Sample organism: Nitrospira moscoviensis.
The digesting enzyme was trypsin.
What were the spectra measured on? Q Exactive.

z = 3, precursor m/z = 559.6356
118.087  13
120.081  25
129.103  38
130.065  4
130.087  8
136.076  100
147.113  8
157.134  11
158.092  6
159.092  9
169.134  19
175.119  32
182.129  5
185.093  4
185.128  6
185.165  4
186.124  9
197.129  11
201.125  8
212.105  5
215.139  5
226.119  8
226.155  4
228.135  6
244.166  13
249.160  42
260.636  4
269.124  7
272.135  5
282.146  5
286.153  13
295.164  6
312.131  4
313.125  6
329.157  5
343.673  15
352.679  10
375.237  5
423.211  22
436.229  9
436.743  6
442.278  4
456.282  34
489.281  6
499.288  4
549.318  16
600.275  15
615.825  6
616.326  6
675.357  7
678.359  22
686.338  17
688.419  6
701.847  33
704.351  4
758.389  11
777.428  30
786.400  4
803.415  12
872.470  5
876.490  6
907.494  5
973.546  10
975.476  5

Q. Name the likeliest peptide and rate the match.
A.
1. ERHPPSPVVELFNR | 0.99

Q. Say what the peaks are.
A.
120.08 immonium F
158.09 y1-NH3
175.12 y1
260.64 b4++
269.12 b2-NH3
272.14 y2-NH3
282.15 int(PPS)
286.15 b2
343.67 b6-H2O++
352.68 b6++
423.21 b3
436.23 y3
549.32 y4
678.36 y5
686.34 b6-H2O
704.35 b6
777.43 y6
876.49 y7
973.55 y8